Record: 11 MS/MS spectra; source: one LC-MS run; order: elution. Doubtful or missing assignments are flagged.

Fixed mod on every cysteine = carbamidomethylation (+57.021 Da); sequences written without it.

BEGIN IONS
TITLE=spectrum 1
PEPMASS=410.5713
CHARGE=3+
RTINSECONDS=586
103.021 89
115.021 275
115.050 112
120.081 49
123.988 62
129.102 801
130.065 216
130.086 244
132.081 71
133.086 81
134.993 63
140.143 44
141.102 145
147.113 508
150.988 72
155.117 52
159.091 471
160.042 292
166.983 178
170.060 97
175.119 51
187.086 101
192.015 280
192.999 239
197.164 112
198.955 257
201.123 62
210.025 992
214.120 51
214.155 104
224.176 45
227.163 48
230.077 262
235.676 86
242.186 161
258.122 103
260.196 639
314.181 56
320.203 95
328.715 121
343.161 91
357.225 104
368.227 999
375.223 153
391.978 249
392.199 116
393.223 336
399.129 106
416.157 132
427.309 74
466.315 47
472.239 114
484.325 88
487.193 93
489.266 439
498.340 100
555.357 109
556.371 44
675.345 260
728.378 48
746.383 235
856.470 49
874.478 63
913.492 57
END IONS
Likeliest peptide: K[GG]LKAWNDIK
Match confidence: 60%
Other possibilities: KLK[GG]AWNDIK [40%]
Too few site-determining ions to place the modification firmly.
Protein's organism: Mus musculus
Labelled peaks (best match): 129.102 [y1-H2O], 130.086 [y1-NH3], 147.113 [y1], 159.091 [immonium W], 242.186 [y2-H2O], 260.196 [y2], 343.161 [int NDI], 375.223 [y3], 416.157 [int WND], 466.315 [b3-H2O], 472.239 [y4-NH3], 484.325 [b3], 487.193 [int AWND], 489.266 [y4], 555.357 [b4], 675.345 [y5], 728.378 [y6-H2O], 746.383 [y6], 856.470 [y7-H2O], 874.478 [y7]

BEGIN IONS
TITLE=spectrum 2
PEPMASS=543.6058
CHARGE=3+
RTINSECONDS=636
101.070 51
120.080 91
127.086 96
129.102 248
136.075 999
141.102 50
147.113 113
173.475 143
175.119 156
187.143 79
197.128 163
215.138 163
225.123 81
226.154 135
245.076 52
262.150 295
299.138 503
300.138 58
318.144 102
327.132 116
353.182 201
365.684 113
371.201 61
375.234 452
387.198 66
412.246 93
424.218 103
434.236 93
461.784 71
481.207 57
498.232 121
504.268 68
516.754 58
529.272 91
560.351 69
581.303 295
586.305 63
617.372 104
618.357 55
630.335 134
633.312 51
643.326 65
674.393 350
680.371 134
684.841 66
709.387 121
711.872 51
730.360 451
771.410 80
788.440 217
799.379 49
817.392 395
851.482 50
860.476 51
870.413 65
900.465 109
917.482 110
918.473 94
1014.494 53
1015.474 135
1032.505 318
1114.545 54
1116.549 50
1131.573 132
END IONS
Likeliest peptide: ELQAAGK[GG]SPEDLEK
Match confidence: 90%
Modifications: a diglycine remnant of ubiquitin on K7; Precursor error: -6.0 ppm; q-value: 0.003
Labelled peaks: 101.070 [immonium Q], 129.102 [y1-H2O], 147.113 [y1], 215.138 [a2], 225.123 [b2-H2O], 353.182 [b3-H2O], 365.684 [y6++], 371.201 [int AGK[GG]], 387.198 [int GK[GG]S], 424.218 [b4-H2O], 504.268 [y4], 633.312 [y5], 684.841 [y12-H2O++], 730.360 [y6], 799.379 [y7-H2O], 817.392 [y7], 1116.549 [y9]

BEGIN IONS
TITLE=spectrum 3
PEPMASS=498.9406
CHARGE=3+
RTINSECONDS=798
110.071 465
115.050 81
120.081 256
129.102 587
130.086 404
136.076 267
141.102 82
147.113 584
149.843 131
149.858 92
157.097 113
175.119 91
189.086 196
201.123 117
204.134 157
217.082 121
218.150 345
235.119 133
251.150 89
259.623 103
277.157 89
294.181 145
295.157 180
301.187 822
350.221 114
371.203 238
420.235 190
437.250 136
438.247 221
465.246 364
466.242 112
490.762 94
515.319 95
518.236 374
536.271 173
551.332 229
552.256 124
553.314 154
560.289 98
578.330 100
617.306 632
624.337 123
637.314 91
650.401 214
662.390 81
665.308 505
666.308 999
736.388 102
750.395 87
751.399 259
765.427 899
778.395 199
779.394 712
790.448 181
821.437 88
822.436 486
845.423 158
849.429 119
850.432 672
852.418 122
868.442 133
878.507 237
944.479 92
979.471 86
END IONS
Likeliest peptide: K[GG]QM[Oxidation]VIDVLHPGK
Match confidence: 99%
Modifications: a diglycine remnant of ubiquitin on K1 and oxidation on M3; Precursor error: -1.6 ppm; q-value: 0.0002; Protein's organism: Mus musculus
Labelled peaks: 110.071 [immonium H], 129.102 [y1-H2O], 130.086 [y1-NH3], 147.113 [y1], 204.134 [y2], 259.623 [b3++], 301.187 [y3], 350.221 [int VLH], 371.203 [b2], 420.235 [y4-H2O], 438.247 [y4], 465.246 [int DVLH], 518.236 [b3], 551.332 [y5], 617.306 [b4], 650.401 [y6], 765.427 [y7], 845.423 [b6], 878.507 [y8], 944.479 [b7]

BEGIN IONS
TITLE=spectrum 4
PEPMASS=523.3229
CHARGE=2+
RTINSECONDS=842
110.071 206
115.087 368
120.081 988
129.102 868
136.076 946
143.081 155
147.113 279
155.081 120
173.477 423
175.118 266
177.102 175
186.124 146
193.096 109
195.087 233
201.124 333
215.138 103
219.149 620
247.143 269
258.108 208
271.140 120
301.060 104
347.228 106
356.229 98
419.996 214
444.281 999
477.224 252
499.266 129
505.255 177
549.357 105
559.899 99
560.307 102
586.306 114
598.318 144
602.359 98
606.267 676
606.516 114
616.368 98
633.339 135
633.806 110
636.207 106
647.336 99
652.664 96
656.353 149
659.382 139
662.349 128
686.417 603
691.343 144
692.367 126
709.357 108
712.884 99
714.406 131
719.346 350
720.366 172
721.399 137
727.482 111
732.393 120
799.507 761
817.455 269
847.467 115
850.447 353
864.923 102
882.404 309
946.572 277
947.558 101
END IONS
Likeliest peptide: VFIK[GG]PSIK
Match confidence: 99%
Modifications: a diglycine remnant of ubiquitin on K4; Precursor error: -1.8 ppm; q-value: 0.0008; Protein's organism: Mus musculus
Labelled peaks: 120.081 [immonium F], 129.102 [y1-H2O], 147.113 [y1], 219.149 [a2], 247.143 [b2], 347.228 [y3], 444.281 [y4], 602.359 [b4], 686.417 [y5], 799.507 [y6], 946.572 [y7]

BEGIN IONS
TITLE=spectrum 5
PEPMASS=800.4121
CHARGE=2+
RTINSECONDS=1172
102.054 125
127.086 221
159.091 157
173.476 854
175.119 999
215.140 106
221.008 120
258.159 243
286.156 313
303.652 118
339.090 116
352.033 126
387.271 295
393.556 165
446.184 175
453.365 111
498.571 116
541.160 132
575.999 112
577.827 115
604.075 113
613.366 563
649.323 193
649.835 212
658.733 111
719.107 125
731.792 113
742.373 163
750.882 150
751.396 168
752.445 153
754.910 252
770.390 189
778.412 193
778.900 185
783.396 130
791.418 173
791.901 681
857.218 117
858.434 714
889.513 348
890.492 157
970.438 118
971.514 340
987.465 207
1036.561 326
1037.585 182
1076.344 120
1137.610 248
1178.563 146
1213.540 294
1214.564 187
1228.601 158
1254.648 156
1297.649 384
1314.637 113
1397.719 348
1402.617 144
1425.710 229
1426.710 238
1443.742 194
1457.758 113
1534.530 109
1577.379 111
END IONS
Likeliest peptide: VWCTFHRPELVR
Match confidence: 98%
Modifications: only the fixed ones; Precursor error: -2.7 ppm; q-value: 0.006; Protein's organism: Mus musculus
Labelled peaks: 102.054 [immonium E], 159.091 [immonium W], 175.119 [y1], 258.159 [a2], 286.156 [b2], 387.271 [y3], 446.184 [b3], 577.827 [y9++], 613.366 [y5], 649.323 [y10-NH3++], 742.373 [y11-NH3++], 750.882 [y11++], 752.445 [y6-NH3], 791.418 [precursor-H2O++], 791.901 [precursor-NH3++], 889.513 [y7-NH3], 970.438 [b7-NH3], 987.465 [b7], 1036.561 [y8-NH3], 1137.610 [y9-NH3], 1213.540 [b9], 1297.649 [y10-NH3], 1397.719 [a11], 1425.710 [b11], 1426.710 [b11 isotope]

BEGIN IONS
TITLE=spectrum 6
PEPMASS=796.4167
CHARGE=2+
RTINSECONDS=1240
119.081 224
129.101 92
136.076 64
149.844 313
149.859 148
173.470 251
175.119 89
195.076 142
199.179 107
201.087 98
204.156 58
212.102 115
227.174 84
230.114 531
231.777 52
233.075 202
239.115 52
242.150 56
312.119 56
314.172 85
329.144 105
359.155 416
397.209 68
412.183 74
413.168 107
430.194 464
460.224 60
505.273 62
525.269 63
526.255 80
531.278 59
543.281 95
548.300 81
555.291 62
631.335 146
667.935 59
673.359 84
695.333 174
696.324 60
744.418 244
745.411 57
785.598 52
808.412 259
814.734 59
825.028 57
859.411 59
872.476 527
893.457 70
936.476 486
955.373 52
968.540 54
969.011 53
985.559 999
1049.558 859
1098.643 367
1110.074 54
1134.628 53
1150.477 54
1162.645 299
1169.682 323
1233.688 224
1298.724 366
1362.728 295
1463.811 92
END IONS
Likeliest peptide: TQEAIIQIM[Oxidation]K[GG]MR
Match confidence: 95%
Modifications: oxidation on M9 and a diglycine remnant of ubiquitin on K10; Precursor error: -2.1 ppm; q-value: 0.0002; Protein's organism: Mus musculus
Labelled peaks: 175.119 [y1], 199.179 [int II-CO], 201.087 [int EA], 212.102 [b2-H2O], 227.174 [int II], 230.114 [b2], 242.150 [int IQ], 314.172 [int EAI], 329.144 [int QEA], 359.155 [b3], 412.183 [b4-H2O], 413.168 [b4-NH3], 430.194 [b4], 460.224 [y6-NH3++], 525.269 [b5-H2O], 526.255 [b5-NH3], 543.281 [b5], 548.300 [y3], 631.335 [y4-CH4SO], 673.359 [y10-NH3++], 695.333 [y4], 744.418 [y5-CH4SO], 808.412 [y5], 872.476 [y6-CH4SO], 936.476 [y6], 985.559 [y7-CH4SO], 1049.558 [y7], 1098.643 [y8-CH4SO], 1162.645 [y8], 1169.682 [y9-CH4SO], 1233.688 [y9], 1298.724 [y10-CH4SO], 1362.728 [y10]

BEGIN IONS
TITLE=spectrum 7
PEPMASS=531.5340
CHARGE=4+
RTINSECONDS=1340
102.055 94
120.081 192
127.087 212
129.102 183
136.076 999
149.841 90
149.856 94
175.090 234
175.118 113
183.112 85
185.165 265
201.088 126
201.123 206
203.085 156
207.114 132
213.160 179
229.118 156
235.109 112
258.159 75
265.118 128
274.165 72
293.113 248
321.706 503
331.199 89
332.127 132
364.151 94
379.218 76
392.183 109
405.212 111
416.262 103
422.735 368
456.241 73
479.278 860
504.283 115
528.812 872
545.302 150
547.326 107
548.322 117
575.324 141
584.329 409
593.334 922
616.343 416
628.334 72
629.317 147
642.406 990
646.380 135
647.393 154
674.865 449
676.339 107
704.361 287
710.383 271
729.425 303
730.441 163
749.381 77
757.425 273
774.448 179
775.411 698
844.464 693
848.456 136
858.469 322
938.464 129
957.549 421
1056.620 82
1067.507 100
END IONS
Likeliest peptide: FKEVAEAYEVLSDPK[GG]KR
Match confidence: 50%
Other possibilities: FKEVAEAYEVLSDPKK[GG]R [45%]
Too few site-determining ions to place the modification firmly.
Protein's organism: Mus musculus
Labelled peaks (best match): 102.055 [immonium E], 120.081 [immonium F], 136.076 [immonium Y], 175.118 [y1], 183.112 [int LS-H2O], 185.165 [int VL-CO], 201.088 [int AE], 201.123 [int LS], 207.114 [int AY-CO], 213.160 [int VL], 229.118 [int EV], 235.109 [int AY], 258.159 [b2-H2O], 265.118 [int YE-CO], 293.113 [int YE], 321.706 [y4++], 364.151 [int EAY], 379.218 [y5++], 392.183 [int YEV], 405.212 [b3], 422.735 [y6++], 479.278 [y7++], 504.283 [b4], 528.812 [y8++], 547.326 [a5], 575.324 [b5], 584.329 [y9-H2O++], 593.334 [y9++], 642.406 [y4], 674.865 [y10++], 704.361 [b6], 710.383 [y11++], 757.425 [y5], 844.464 [y6], 938.464 [b8], 957.549 [y7], 1056.620 [y8], 1067.507 [b9]
Further peaks fit a co-eluting peptide: AMEIAEALGR, charge 2, m/z 530.78; its peaks: 203.085 [b2], 332.127 [b3], 416.262 [y4], 545.302 [y5], 616.343 [y6], 729.425 [y7], 858.469 [y8]

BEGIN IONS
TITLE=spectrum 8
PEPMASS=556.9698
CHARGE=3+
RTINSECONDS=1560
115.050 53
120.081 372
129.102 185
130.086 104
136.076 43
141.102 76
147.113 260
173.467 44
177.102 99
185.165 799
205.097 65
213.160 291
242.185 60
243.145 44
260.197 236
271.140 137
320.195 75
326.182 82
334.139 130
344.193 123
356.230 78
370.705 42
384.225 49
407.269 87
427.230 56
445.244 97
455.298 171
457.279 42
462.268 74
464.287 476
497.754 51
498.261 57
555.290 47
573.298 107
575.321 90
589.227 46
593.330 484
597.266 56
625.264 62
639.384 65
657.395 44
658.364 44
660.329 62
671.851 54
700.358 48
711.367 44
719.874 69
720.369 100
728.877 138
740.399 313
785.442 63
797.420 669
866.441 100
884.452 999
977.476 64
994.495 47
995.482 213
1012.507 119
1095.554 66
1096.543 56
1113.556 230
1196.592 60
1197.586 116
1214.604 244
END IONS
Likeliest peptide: VLK[GG]TTQSGFEGFLK
Match confidence: 99%
Modifications: a diglycine remnant of ubiquitin on K3; Precursor error: -0.4 ppm; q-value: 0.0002; Protein's organism: Mus musculus
Labelled peaks: 120.081 [immonium F], 129.102 [y1-H2O], 130.086 [y1-NH3], 147.113 [y1], 177.102 [int GF-CO], 185.165 [a2], 205.097 [int GF], 213.160 [b2], 242.185 [y2-H2O], 260.197 [y2], 320.195 [b5-H2O++], 326.182 [int K[GG]T-H2O], 334.139 [int GFE], 344.193 [int K[GG]T], 356.230 [int LK[GG]], 370.705 [y6++], 384.225 [b6-H2O++], 407.269 [y3], 427.230 [int K[GG]TT-H2O], 445.244 [int K[GG]TT], 455.298 [b3], 457.279 [int LK[GG]T], 464.287 [y4], 497.754 [y9-H2O++], 573.298 [int K[GG]TTQ], 575.321 [y5-H2O], 593.330 [y5], 639.384 [b5-H2O], 657.395 [b5], 719.874 [y12-H2O++], 720.369 [y12-NH3++], 728.877 [y12++], 740.399 [y6], 797.420 [y7], 866.441 [y8-H2O], 884.452 [y8], 994.495 [y9-H2O], 995.482 [y9-NH3], 1012.507 [y9], 1095.554 [y10-H2O], 1113.556 [y10], 1196.592 [y11-H2O], 1197.586 [y11-NH3], 1214.604 [y11]

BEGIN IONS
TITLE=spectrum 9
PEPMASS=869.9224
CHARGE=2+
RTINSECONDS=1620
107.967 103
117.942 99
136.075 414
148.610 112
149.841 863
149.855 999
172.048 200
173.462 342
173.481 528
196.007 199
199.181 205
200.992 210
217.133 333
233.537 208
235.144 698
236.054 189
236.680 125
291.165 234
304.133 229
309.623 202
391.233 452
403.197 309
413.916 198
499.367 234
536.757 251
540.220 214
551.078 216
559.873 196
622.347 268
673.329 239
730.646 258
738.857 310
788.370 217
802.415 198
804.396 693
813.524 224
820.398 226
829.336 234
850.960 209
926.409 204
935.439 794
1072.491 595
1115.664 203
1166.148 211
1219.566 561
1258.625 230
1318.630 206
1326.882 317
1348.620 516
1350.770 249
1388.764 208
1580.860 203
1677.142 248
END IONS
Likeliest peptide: VYGTVFHMNQGNPFK
Match confidence: 99%
Modifications: none; Precursor error: +0.3 ppm; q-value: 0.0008; Protein's organism: Mus musculus
Labelled peaks: 136.075 [immonium Y], 235.144 [a2], 391.233 [y3], 403.197 [b4-H2O], 536.757 [y9++], 673.329 [y6-NH3], 738.857 [y13++], 788.370 [b14-NH3++], 804.396 [b7], 820.398 [y14++], 935.439 [b8], 1072.491 [y9], 1219.566 [y10], 1318.630 [y11], 1348.620 [b12]

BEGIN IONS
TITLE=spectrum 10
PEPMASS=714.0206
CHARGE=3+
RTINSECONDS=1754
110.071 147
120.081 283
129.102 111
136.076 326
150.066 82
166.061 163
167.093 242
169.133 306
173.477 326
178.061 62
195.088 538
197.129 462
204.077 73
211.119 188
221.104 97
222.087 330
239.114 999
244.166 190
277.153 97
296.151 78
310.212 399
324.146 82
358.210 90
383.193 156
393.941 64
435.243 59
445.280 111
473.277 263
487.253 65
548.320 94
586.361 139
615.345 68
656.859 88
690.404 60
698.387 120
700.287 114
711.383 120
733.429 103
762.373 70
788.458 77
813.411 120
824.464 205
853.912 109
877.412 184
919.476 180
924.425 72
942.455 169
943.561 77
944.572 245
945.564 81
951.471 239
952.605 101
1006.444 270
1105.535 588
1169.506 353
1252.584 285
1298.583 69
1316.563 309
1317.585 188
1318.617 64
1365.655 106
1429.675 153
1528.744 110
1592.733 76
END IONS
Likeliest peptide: THPVLYLFYEDM[Oxidation]KENPK
Match confidence: 99%
Modifications: oxidation on M12; Precursor error: +2.5 ppm; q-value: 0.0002
Labelled peaks: 110.071 [immonium H], 120.081 [immonium F], 129.102 [y1-H2O], 136.076 [immonium Y], 169.133 [int PV-CO], 197.129 [int PV], 211.119 [a2], 221.104 [b2-H2O], 239.114 [b2], 244.166 [y2], 277.153 [int LY], 310.212 [int PVL], 358.210 [y3], 435.243 [b4], 473.277 [int PVLY], 487.253 [y4], 548.320 [b5], 586.361 [int PVLYL], 615.345 [y5], 698.387 [y6-CH4SO], 711.383 [b6], 733.429 [int PVLYLF], 762.373 [y6], 813.411 [y7-CH4SO], 824.464 [b7], 877.412 [y7], 919.476 [y15-CH4SO++], 942.455 [y15-H2O++], 951.471 [y15++], 1006.444 [y8], 1169.506 [y9], 1252.584 [y10-CH4SO], 1298.583 [y10-H2O], 1316.563 [y10], 1429.675 [y11], 1592.733 [y12]

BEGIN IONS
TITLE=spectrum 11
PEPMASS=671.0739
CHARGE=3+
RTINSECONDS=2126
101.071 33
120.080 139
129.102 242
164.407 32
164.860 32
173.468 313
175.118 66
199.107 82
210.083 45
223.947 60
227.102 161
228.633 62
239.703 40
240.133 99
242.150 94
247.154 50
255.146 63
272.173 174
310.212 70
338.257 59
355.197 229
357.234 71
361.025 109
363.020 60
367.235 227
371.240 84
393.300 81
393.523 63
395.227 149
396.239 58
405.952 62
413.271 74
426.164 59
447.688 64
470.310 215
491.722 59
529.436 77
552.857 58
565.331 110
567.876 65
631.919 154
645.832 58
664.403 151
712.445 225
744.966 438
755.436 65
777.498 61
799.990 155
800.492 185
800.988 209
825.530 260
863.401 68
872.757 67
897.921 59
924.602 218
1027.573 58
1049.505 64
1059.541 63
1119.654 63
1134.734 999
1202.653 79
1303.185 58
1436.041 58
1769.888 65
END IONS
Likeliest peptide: [Gln->pyro-Glu]-QGLLQPEKPIVLK[GG]VVPR
Match confidence: 50%
Other possibilities: [Gln->pyro-Glu]-QGILQPEKPIVLK[GG]VVPR [50%]
Leucine and isoleucine cannot be told apart here.
Labelled peaks (best match): 101.071 [immonium Q], 175.118 [y1], 199.107 [int PE-CO], 227.102 [int PE], 242.150 [int LQ], 255.146 [y2-NH3], 272.173 [y2], 310.212 [int PIV], 355.197 [int PEK], 367.235 [a4], 371.240 [y3], 395.227 [b4], 413.271 [y6++], 470.310 [y4], 565.331 [int PEKPI], 567.876 [y9++], 631.919 [y10++], 664.403 [int PEKPIV], 712.445 [y5], 744.966 [y12++], 799.990 [y13-H2O++], 800.492 [y13-NH3++], 800.988 [y13-NH3++ isotope], 825.530 [y6], 924.602 [y7], 1134.734 [y9]

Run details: The sample was prepared from Mus musculus. Sample conditions: material: liver tissue; health: tumour-adjacent tissue. The proteins were cleaved with trypsin. Fragmentation by HCD; spectra measured on Orbitrap Fusion.